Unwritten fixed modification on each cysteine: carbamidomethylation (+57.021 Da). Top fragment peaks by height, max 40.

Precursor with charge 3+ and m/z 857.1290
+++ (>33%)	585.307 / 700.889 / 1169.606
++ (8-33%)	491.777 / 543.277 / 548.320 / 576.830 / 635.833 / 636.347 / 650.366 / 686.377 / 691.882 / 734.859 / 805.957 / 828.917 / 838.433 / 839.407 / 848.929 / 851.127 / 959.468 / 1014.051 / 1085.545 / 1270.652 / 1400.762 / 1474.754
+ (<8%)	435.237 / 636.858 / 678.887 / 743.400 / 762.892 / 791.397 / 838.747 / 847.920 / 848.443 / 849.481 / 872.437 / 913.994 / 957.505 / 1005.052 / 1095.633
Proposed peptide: AYERHVLLLGFTPLSESIPDSPK [0.99]
PTMs: none
Molecular formula: C118H185N29O35
Mass error: +2.5 ppm
Bonds covered: 11 of 22
Neutral mass: 2568.365 Da
Assignments: 700.889 b12++; 1169.606 y11+; 585.307 y11++; 851.127 precursor-H2O+++; 650.366 b11++; 548.320 b9++; 691.882 b12-H2O++; 576.830 b10++; 543.277 y5+; 491.777 b8++; 1014.051 b18++; 635.833 y12++; 1400.762 b12+; 959.468 y9+; 1270.652 y12+; 805.957 b14++; 1474.754 y14+; 1005.052 b18-H2O++; 872.437 y8+; 849.481 b15++; 743.400 y7+; 913.994 b16++; 435.237 b7++; 1095.633 b9+; 957.505 b17++

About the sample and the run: Sample details: run type: standard. Fragmentation mode: HCD. Sample: chemically synthesised peptides.